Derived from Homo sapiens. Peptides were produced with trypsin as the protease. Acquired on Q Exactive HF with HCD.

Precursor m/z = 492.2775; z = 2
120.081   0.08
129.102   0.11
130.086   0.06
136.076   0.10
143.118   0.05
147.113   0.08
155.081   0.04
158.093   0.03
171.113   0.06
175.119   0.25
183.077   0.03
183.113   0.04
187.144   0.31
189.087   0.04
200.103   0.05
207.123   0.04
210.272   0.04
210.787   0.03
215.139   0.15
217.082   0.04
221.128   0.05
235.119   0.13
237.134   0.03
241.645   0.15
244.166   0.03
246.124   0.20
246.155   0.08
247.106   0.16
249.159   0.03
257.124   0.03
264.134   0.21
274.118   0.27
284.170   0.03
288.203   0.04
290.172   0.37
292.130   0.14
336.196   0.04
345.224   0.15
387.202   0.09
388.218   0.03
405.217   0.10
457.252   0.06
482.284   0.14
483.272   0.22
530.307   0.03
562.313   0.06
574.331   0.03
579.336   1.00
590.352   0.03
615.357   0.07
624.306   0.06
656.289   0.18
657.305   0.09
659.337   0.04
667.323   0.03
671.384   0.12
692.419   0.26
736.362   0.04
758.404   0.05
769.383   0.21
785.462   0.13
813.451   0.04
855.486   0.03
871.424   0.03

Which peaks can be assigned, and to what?
| m/z | ion |
|---|---|
| 136.076 | imm(Y) |
| 143.118 | internal VA-CO |
| 158.093 | y1-NH3 |
| 171.113 | internal VA |
| 175.119 | y1 |
| 207.123 | internal PH-CO |
| 235.119 | internal PH |
| 237.134 | internal HV |
| 241.645 | y4++ |
| 246.155 | y2 |
| 264.134 | a2 |
| 274.118 | b2-H2O |
| 290.172 | y5++ |
| 292.130 | b2 |
| 345.224 | y3 |
| 387.202 | b3-H2O |
| 405.217 | b3 |
| 482.284 | y4 |
| 483.272 | prec-H2O++ |
| 562.313 | y5-NH3 |
| 579.336 | y5 |
| 692.419 | y6 |
| 855.486 | y7 |

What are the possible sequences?
QYLPHVAR - 0.99

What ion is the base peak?
m/z 579.336 = y5; the last 5 residues (PHVAR), charge 1+.

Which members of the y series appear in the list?
y1, y2, y3, y4, y5, y6 and y7.

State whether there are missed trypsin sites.
It has none.